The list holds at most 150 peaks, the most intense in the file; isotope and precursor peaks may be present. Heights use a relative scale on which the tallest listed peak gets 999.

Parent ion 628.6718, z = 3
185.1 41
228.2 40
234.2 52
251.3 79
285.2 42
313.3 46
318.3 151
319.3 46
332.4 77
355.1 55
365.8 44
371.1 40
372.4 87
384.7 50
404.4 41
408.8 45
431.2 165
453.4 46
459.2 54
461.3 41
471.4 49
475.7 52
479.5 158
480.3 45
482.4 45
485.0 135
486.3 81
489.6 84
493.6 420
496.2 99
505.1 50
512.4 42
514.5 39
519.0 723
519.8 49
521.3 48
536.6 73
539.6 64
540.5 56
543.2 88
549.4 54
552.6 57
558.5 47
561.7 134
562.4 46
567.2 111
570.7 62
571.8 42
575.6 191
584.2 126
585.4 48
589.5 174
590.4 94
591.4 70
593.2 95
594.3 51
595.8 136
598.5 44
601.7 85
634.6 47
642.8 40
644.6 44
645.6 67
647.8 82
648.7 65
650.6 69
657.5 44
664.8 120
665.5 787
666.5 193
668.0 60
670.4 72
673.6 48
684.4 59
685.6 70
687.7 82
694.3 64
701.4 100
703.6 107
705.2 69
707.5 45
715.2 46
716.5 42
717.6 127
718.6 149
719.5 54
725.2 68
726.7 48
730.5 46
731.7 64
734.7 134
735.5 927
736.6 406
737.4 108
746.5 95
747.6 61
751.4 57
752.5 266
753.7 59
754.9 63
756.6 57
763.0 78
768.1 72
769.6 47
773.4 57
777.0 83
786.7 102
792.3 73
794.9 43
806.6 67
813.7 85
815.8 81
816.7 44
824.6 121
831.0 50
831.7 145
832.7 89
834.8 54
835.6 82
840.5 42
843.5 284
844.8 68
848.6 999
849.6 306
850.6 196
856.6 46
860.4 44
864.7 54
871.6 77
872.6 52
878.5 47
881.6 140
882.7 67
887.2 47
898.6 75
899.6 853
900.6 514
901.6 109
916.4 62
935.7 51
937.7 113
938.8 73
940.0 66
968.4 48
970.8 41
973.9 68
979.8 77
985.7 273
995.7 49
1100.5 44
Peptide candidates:
#1 R[+10.0083]AQLADSFHLQQFFR[+10.0083] (very strong)
Elemental formula: C73[13C]12H126N18[15N]8O22
Bonds covered: 6 of 14
Peak annotations: 332.4 y2+ +FR[+10.0083], 735.5 y5+ +QQF, 848.6 y6+ +L, 985.7 y7+ +H, 493.6 y7++, 665.5 b6+, 752.5 b7+ +S, 899.6 b8+ +F, 519.0 b9++ +H, 575.6 b10++ +L, 777.0 b13++ +QQF, 589.5 y4-H2O+, 479.5 b4+ or y3+, 703.6 y11++ or b12++, 666.5 b6+ isotope, 736.6 y5+ isotope, 753.7 b7+ isotope, 849.6 y6+ isotope, 900.6 b8+ isotope

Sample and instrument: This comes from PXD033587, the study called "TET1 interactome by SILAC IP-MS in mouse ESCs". Organism: Mus musculus. Cleaved with trypsin. The measurements used LTQ Orbitrap Velos as the mass spectrometer and CID for fragmentation. Fragment masses are of low resolution, good to about 0.5 m/z.